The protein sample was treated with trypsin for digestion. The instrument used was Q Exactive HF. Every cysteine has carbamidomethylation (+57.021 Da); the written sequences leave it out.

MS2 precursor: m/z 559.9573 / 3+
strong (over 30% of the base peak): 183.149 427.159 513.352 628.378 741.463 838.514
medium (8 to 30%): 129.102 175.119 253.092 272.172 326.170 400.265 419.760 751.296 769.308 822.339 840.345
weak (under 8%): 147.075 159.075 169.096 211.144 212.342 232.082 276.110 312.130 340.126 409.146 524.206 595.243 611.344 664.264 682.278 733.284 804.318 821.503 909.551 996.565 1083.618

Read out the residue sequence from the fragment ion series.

The precursor has m/z 559.9573 and charge 3+, which gives a neutral mass of 1676.850 Da.

With water plus a proton (19.018) as the starting point, the y ladder from the C-terminus reads:
y1 175.119: +156.101 = R
y2 272.172: +97.053 = P
y3 400.265: +128.093 = K
y4 513.352: +113.087 = L/I
y5 628.378: +115.026 = D
y6 741.463: +113.085 = L/I
y7 838.514: +97.051 = P
y8 909.551: +71.037 = A
y10 1083.618: +174.067 = maybe S + S
Delta (MH+ - last y): 594.24 = a gap that this step does not resolve

The b ions, taken from the N-terminus, build up from a proton (1.007):
b? 312.130: +311.123 = a gap that this step does not resolve
b? 427.159: +115.029 = D
b? 524.206: +97.047 = P
b? 595.243: +71.037 = A
b? 682.278: +87.035 = S
b? 769.308: +87.030 = S
b? 840.345: +71.037 = A

The steps fix [gap 311.123]DPASSAPLDLKPR, where a mass stands for residues that they leave open. Each L may be isoleucine.

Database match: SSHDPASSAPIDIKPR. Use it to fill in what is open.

SSH accounts for the 311.123 gap (calc. 311.123).
Whole peptide: calculated 1676.848 Da, measured 1676.850.

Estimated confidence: 99%
Peak assignments:
147.075  a2
159.075  int. AS
169.096  int. PA
175.119  y1
183.149  int. PI-CO
211.144  int. PI
253.092  int. HD
272.172  y2
312.130  b3
326.170  int. PID
340.126  int. SHD
400.265  y3
409.146  b4-H2O
419.760  y7(2+)
427.159  b4
513.352  y4
524.206  b5
595.243  b6
611.344  y5-NH3
628.378  y5
664.264  b7-H2O
682.278  b7
741.463  y6
751.296  b8-H2O
769.308  b8
822.339  b9-H2O
838.514  y7
840.345  b9
909.551  y8
1083.618  y10